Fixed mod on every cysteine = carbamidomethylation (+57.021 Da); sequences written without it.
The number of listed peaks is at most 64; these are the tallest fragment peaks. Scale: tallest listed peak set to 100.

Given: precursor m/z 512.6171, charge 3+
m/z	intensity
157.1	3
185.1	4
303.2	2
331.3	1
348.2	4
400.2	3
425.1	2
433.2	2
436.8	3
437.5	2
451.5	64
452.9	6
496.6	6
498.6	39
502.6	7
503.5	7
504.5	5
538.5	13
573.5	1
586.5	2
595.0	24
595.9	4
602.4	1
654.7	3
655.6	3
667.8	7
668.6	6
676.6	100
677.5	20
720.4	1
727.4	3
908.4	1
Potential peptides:
- ALYIK[Carbamyl]STMGKPQR (90%)
Mods: carbamylation on K5; Bonds covered: 6 of 12; Stretches of unproven order: A1-L2, S6-K10, Q12-R13
Marked peaks: b2 = 185.1; y2 = 303.2; b3 = 348.2; y3 = 400.2; y11³⁺ = 451.5; y8²⁺ = 452.9; y9²⁺ = 538.5; y10²⁺ = 595.0; y11²⁺ = 676.6

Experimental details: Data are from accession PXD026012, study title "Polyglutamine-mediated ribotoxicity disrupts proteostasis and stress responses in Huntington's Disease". The study's record names Homo sapiens and Mus musculus. The study asks how polyglutamine-expanded huntingtin disrupts translation, leading to ribosome pausing, collisions and eIF5A depletion in Huntington's disease models. Proteomics was done on isolated polysomes, including RNase-digested polysomes, and on detergent-resistant aggregate fractions from HD mouse brain and cultured cells. The sample: method: CID, ion trap MS/MS peak list (MaxQuant). The peptides come from proteins digested with trypsin. Fragment masses are of low resolution, good to about 0.5 m/z.